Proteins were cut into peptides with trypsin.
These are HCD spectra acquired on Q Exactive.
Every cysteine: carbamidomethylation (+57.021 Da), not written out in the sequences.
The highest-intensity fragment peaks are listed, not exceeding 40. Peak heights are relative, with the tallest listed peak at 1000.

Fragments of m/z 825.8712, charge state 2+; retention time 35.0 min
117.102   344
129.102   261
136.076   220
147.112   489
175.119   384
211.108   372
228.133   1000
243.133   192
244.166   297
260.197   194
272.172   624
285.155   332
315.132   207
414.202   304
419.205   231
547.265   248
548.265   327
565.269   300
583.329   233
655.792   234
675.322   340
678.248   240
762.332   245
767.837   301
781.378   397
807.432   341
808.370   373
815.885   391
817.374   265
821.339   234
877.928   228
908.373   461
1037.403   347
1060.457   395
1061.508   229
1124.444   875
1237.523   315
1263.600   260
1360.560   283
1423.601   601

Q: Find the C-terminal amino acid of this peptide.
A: Arginine, i.e. R.

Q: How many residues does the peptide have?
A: It contains 15 residues.

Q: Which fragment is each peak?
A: 175.119 y1 +R, 272.172 y2 +P, 419.205 y3 +M(ox), 547.265 y5 +GA, 821.339 y7 +NC, 908.373 y8 +S, 1037.403 y9 +E, 1124.444 y10 +S, 1237.523 y11 +L, 1423.601 y13 +GE, 228.133 b2 +VQ, 285.155 b3 +G, 414.202 b4 +E, 211.108 b2-NH3, 243.133 EL internal

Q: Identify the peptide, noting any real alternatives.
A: VQGELSESNCGAM(ox)PR
Conf.: 0.99

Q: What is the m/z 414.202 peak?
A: mz=414.202; ion=b4; description=the first 4 residues (VQGE), charge 1+